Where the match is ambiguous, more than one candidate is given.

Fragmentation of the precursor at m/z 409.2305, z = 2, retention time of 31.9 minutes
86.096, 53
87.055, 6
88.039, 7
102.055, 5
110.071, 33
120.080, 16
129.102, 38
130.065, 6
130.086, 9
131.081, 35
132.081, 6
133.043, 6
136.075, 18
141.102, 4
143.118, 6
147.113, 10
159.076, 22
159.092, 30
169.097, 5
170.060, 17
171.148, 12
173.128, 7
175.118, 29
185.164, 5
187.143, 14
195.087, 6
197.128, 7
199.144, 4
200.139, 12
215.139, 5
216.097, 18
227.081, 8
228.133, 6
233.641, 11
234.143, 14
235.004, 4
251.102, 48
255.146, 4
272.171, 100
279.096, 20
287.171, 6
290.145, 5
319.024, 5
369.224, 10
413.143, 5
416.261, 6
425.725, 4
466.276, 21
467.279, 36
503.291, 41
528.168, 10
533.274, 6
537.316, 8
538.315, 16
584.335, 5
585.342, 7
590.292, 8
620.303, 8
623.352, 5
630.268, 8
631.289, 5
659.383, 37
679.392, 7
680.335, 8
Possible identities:
#1 SAGVSGLAR (prob. 99%)
Formula: C33H60N12O12
Precursor error: +1.3 ppm
Backbone bonds with an ion: 5 of 8
Measured neutral mass: 816.446 Da
Interpreted peaks:
mz,ion
86.096,immonium L/I
131.081,a2
159.076,b2
175.118,y1
216.097,b3
228.133,int. AGV
416.261,y4
503.291,y5
659.383,y7

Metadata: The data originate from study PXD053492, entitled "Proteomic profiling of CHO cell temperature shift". The analysed material came from Cricetulus griseus. Sample details: strain: CHO-K1 (monoclonal antibody producing); material: cells; medium: SFM-II; treatment: temperature shift to 31 °C. Proteolysis was carried out with trypsin. Acquired on Orbitrap Eclipse with HCD.